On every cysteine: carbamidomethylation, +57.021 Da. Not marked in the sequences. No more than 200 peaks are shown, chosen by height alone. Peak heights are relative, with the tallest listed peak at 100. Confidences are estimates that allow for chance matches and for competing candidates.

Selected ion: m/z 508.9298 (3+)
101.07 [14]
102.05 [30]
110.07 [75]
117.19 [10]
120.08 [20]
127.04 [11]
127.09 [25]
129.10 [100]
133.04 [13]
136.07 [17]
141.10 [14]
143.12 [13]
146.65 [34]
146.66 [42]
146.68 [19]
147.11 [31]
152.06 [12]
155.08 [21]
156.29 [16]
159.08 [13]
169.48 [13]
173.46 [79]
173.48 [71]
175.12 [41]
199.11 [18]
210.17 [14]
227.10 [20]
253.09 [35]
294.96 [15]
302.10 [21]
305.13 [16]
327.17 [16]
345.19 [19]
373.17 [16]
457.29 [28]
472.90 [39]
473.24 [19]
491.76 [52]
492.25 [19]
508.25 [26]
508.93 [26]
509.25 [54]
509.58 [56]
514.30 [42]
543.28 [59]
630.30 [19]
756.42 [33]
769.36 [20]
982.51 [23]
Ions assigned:
- 101.07: immonium Q
- 102.05: immonium E
- 175.12: y1
- 227.10: b2-17
- 302.10: internal DEG
- 373.17: b3
- 457.29: y4
- 491.76: y10^2+
- 492.25: y10^2+ isotope
- 508.93: precursor^3+
- 514.30: y5
- 543.28: b5
- 756.42: y8
- 769.36: b7
- 982.51: y10
Interpretation: KDEGLPEGGQGPGKR 90%
Mods: none | Formula: C63H105N21O23 | Explained intensity: 31% | Bond coverage: 6 of 14 | Precursor neutral mass: 1523.768 Da | Order taken from the database: K1-E3, G4-L5, P6-E7, G8-Q10, P12-K14

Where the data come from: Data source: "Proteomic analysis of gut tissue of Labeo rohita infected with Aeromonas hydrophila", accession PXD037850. Source organism: Labeo rohita. Sample details: material: intestine tissue; treatment: vehicle (PBS injection); time: 48 hours post infection. The protease here was trypsin. Mass spectrometer Orbitrap Fusion, fragmentation HCD.